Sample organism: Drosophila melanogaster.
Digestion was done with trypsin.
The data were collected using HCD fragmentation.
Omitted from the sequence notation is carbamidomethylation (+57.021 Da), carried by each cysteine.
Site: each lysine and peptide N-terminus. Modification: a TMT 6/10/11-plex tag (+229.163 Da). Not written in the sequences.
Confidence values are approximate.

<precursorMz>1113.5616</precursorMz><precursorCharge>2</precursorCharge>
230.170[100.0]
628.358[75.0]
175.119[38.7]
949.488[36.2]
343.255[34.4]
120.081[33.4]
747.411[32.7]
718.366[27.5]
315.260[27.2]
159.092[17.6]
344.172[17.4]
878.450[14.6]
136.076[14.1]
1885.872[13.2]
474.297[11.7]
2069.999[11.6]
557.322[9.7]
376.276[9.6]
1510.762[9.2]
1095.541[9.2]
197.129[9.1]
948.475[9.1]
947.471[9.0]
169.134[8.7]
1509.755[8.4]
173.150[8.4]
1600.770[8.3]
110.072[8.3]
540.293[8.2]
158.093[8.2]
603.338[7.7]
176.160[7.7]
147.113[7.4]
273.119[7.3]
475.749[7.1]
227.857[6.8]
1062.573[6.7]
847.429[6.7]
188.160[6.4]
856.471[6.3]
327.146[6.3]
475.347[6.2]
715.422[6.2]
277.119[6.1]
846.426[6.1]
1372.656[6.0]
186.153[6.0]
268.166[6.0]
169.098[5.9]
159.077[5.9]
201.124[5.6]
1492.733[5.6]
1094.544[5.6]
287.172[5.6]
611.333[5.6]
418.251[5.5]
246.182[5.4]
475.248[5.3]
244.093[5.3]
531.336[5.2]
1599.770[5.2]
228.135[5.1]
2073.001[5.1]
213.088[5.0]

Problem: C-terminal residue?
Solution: Arginine [R].

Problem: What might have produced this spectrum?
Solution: IMEDQTFFELDAPVWR
Confidence: confident
Close rivals: none found

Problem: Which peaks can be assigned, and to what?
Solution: 120.081 = immonium F, 158.093 = y1-NH3, 159.092 = immonium W, 169.098 = internal AP, 169.134 = internal PV-CO, 175.119 = y1, 197.129 = internal PV, 230.170 = whole tag, 244.093 = internal DQ, 268.166 = internal APV, 277.119 = internal FE, 315.260 = a1, 343.255 = b1, 344.172 = y2-NH3, 474.297 = b2, 540.293 = y4-NH3, 557.322 = y4, 603.338 = b3, 611.333 = y5-NH3, 628.358 = y5, 718.366 = b4, 846.426 = b5, 856.471 = y7, 947.471 = b6, 948.475 = b6 13C, 1094.544 = b7

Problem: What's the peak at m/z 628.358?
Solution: The ion y5 accounts for m/z 628.358: the last 5 residues (APVWR), charge 1+.